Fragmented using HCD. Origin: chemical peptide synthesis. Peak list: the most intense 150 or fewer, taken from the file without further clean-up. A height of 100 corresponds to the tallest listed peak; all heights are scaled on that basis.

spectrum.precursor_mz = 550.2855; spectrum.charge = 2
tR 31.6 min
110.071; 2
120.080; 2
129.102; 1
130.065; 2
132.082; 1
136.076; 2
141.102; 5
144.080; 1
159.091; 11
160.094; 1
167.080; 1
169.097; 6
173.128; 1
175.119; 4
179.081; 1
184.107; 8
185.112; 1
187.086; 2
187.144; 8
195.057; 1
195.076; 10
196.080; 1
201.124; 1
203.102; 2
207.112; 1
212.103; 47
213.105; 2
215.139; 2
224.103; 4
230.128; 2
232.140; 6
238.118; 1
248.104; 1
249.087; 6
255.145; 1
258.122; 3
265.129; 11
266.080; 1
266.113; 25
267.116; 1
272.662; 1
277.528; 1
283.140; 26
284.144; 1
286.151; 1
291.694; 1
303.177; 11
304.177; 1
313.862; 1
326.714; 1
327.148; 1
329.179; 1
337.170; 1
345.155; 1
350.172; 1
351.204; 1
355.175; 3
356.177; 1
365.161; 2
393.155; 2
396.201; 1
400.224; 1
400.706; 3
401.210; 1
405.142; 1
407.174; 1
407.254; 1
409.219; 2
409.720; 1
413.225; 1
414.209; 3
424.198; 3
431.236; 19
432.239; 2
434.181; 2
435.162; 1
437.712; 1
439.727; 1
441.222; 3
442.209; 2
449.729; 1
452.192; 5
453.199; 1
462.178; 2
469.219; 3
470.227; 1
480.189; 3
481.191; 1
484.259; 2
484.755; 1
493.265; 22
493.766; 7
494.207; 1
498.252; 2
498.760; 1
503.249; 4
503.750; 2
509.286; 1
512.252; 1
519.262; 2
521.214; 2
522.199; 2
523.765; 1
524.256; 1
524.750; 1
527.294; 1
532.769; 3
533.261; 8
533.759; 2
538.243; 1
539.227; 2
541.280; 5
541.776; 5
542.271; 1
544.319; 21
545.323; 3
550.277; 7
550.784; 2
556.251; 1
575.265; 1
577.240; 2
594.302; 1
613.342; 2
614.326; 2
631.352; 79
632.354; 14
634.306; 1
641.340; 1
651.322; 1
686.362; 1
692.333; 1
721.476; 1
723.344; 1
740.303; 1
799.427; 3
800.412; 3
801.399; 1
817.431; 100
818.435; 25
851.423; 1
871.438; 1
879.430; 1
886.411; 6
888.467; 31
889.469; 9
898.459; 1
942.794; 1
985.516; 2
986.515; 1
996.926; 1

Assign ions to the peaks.
PA-CO internal 141.102
immonium W 159.091
immonium W isotope 160.094
PA internal 169.097
SL-CO internal 173.128
y1 175.119
a2 184.107
a2 isotope 185.112
b2-NH3 195.076
b2-NH3 isotope 196.080
SL internal 201.124
b2 212.103
b2 isotope 213.105
AW-CO internal 230.128
y2 232.140
a3 255.145
AW internal 258.122
b3-H2O 265.129
b3-NH3 266.113
b3-NH3 isotope 267.116
y5++ 272.662
b3 283.140
b3 isotope 284.144
y3-NH3 286.151
y3 303.177
y3 isotope 304.177
SLQ internal 329.179
AWS internal 345.155
PAW internal 355.175
PAW internal isotope 356.177
y7-NH3++ 400.706
y7-NH3++ isotope 401.210
y7++ 409.219
y7++ isotope 409.720
y4-H2O 413.225
y4-NH3 414.209
y4 431.236
y4 isotope 432.239
a4 441.222
PAWS internal 442.209
b4-NH3 452.192
b4-NH3 isotope 453.199
b4 469.219
y9-H2O++ 484.259
y9++ 493.265
y9++ isotope 493.766
y5-NH3 527.294
b5-H2O 538.243
b5-NH3 539.227
precursor-H2O++ 541.280
precursor-NH3++ 541.776
y5 544.319
y5 isotope 545.323
b5 556.251
y6-H2O 613.342
y6-NH3 614.326
y6 631.352
y6 isotope 632.354
b6-H2O 651.322
y7-H2O 799.427
y7 817.431
y7 isotope 818.435
y8-NH3 871.438
y8 888.467
y8 isotope 889.469
y9 985.516
y9 isotope 986.515

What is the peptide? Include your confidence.
NPAWSLQAGR
Assignment confidence: 99%
Not ruled out: none

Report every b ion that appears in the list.
b2, b3, b4 and b5.

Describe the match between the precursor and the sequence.
We calculate m/z 550.2858, so the error is -0.5 ppm.

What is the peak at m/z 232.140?
The annotation at m/z 232.140 is y2, which stands for the last 2 residues (GR), charge 1+.